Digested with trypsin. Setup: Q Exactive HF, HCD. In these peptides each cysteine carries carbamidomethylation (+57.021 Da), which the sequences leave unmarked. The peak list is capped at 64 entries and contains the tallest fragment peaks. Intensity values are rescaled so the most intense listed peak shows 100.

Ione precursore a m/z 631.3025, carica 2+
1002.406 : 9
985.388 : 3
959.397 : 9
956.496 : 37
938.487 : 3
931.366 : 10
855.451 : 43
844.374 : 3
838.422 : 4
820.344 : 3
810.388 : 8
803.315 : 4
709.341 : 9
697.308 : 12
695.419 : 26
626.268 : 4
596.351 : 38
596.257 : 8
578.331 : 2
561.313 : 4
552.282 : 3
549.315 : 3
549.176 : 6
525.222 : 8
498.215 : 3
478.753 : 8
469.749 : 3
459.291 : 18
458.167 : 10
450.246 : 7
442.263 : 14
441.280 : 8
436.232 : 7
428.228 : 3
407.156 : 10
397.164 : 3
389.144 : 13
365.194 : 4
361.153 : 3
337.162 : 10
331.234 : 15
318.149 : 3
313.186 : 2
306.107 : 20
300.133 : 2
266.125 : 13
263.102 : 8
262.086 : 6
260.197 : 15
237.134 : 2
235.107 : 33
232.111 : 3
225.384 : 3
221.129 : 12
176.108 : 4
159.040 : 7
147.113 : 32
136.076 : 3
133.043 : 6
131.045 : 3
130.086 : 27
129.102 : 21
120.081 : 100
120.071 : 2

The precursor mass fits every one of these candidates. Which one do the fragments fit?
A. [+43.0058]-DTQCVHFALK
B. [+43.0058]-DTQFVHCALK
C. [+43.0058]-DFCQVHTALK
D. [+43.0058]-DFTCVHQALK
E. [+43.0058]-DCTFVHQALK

[+43.0058]-DFTCVHQALK, listed as D. The matched b and y ions number 7 for A, 7 for B, 10 for C, 17 for D and 11 for E.

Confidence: strong
Ion assignments:
- imm. F, 120.081
- y1-H2O, 129.102
- y1-NH3, 130.086
- a1, 131.045
- imm. C(cam), 133.043
- y1, 147.113
- b1, 159.040
- int VH, 237.134
- y2, 260.197
- int TC, 262.086
- int HQ, 266.125
- b2, 306.107
- int QAL, 313.186
- y3, 331.234
- int HQA, 337.162
- int TCV, 361.153
- int VHQ, 365.194
- b3-H2O, 389.144
- int CVH, 397.164
- b3, 407.156
- y7²⁺, 428.228
- int VHQA, 436.232
- y4-H2O, 441.280
- y4-NH3, 442.263
- int HQAL, 450.246
- y4, 459.291
- y8-H2O²⁺, 469.749
- y8²⁺, 478.753
- int TCVH, 498.215
- int CVHQ, 525.222
- b4-H2O, 549.176
- y9²⁺, 552.282
- y5, 596.351
- y6, 695.419
- b6, 803.315
- y7-NH3, 838.422
- y7, 855.451
- b7, 931.366
- y8-H2O, 938.487
- y8, 956.496
- b8-NH3, 985.388
- b8, 1002.406